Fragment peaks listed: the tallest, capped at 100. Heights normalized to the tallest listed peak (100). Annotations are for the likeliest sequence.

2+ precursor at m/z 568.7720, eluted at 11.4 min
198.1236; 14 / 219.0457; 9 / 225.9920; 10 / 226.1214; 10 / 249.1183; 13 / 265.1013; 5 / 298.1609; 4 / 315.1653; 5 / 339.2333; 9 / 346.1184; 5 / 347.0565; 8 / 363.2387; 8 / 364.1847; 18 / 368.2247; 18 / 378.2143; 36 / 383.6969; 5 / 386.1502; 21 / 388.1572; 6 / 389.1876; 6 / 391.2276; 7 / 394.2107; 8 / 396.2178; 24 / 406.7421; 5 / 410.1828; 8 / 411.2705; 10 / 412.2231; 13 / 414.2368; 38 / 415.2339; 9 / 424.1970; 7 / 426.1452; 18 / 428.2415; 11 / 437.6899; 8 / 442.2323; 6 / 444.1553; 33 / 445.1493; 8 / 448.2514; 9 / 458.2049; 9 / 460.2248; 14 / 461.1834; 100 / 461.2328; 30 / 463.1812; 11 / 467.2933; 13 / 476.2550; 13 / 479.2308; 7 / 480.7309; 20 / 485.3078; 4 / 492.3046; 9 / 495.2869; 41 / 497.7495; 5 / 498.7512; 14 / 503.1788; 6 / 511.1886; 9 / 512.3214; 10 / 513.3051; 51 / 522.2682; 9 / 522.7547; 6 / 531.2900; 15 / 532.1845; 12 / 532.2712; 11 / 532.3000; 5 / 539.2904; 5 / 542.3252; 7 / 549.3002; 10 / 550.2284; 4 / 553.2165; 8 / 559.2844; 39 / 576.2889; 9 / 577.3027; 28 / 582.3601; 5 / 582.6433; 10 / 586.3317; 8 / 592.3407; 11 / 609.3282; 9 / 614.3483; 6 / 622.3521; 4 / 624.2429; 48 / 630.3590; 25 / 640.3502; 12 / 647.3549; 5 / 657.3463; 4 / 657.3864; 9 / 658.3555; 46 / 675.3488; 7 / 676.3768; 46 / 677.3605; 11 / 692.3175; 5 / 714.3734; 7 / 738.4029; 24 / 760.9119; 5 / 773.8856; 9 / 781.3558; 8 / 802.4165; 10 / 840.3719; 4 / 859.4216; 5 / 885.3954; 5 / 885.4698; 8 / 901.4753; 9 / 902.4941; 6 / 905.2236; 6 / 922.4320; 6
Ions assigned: y4 = 461.1834 | y5 +Y = 624.2429 | b3 +EGK = 315.1653 | b4 +V = 414.2368 | b5 +V = 513.3051 | b6 +Y = 676.3768 | b8 +PQ = 901.4753 | y3-H2O = 346.1184 | y4-NH3 = 444.1553 | b4-H2O = 396.2178 | b5-H2O = 495.2869 | b6-H2O = 658.3555 | b7-H2O²⁺ = 378.2143 | b8-H2O²⁺ = 442.2323 | b9-NH3²⁺ = 522.7547 | a5 = 485.3078 | internal PQC[Carbamidomethyl] = 386.1502
Suggested sequence: EGKVVYPQC[Carbamidomethyl]G, 99%
Mods: carbamidomethylation on C9 | Formula: C49H77N13O16S | Precursor error: -3.3 ppm | Share of listed intensity explained: 38% | Backbone bonds with an ion: 5 of 9 | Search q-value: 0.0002 | Observed mass: 1135.529 Da

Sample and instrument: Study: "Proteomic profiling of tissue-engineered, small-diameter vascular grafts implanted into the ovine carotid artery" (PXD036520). This one is from Ovis aries. Enzyme used for proteolysis: trypsin. MS instrument: timsTOF Pro.